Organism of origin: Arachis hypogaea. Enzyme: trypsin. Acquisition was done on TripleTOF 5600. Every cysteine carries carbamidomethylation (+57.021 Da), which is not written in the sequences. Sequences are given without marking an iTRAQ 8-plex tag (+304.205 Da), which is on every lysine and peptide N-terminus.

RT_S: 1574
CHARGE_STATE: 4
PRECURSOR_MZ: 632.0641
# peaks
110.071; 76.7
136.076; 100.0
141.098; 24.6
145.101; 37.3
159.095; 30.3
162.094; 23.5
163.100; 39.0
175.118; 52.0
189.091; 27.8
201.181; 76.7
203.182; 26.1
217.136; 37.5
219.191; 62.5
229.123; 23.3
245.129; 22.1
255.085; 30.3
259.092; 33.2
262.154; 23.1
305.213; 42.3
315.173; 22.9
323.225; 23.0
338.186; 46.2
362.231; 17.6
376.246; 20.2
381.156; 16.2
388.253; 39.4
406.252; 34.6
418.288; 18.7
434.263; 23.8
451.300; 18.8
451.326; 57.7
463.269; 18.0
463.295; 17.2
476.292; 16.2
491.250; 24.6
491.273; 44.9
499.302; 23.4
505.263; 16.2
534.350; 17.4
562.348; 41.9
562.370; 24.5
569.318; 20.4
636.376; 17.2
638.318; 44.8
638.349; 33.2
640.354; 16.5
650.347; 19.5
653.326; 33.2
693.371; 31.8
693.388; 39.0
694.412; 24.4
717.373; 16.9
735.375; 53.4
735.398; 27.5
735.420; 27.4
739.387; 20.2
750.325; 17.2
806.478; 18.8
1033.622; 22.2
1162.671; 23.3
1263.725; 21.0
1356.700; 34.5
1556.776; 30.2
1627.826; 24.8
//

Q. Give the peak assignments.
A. 175.12 = y1 | 491.25 = y4 | 638.32 = y5 | 735.38 = y6 | 406.25 = b1 | 562.35 = b3 | 693.39 = b4 | 806.48 = b5 | 1033.62 = b7 | 650.35 = b9^2 | 1356.70 = b10 | 1556.78 = b12 | 1627.83 = b13 | 717.37 = y6-18 | 534.35 = a3 | 110.07 = imm. H | 136.08 = imm. Y

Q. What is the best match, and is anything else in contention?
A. {"TGVMLINEHGAEAYPFTSQR": 0.99}

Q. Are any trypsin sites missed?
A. No missed sites.

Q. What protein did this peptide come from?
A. protein-disulfide reductase (Ahy_B03g062769, A0A444ZVS4), residues 134 to 153.